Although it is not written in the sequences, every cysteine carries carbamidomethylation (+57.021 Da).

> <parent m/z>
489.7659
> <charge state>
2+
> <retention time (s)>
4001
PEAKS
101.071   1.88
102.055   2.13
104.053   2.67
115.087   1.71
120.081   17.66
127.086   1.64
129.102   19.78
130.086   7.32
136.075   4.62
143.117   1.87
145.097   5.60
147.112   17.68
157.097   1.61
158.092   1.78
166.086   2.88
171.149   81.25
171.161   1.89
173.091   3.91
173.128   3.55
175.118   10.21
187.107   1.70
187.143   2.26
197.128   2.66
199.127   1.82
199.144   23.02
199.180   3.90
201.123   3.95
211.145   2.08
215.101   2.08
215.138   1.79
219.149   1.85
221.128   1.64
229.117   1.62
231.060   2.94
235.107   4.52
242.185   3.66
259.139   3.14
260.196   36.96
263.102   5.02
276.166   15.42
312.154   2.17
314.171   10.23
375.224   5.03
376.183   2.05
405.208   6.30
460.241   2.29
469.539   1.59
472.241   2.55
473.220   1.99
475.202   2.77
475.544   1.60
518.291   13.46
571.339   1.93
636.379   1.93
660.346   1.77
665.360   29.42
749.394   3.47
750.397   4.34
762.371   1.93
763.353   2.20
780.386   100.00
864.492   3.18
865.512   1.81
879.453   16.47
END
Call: VVDFLETR, firm, 99%
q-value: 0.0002
From protein: GAF domain-containing protein (MARPO_0094s0043, A0A2R6WG87)
Protein positions: 9-16
Observed mass: 977.517 Da
Residues whose order the peaks leave open: none
Peak annotations: 102.055 is immonium E, 120.081 is immonium F, 158.092 is y1-NH3, 171.149 is a2, 175.118 is y1, 187.107 is int. VD-CO, 199.144 is b2, 215.101 is int. VD, 235.107 is int. DF-CO, 259.139 is y2-NH3, 263.102 is int. DF, 276.166 is y2, 314.171 is b3, 376.183 is int. DFL, 405.208 is y3, 518.291 is y4, 665.360 is y5, 762.371 is y6-H2O, 763.353 is y6-NH3, 780.386 is y6, 879.453 is y7

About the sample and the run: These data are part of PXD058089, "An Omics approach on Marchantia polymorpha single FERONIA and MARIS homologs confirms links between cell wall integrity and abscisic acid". Sample: Marchantia polymorpha. The sample: run type: fraction series; material: thallus with rhizoids; pooled conditions: Tak-1, Tak-2, Mpfer-1, Mpmri-1; extract: strong cation exchange fractionation; fraction: SCX fraction 6. The digestion used trypsin. Run on Q Exactive Plus, fragmented with HCD.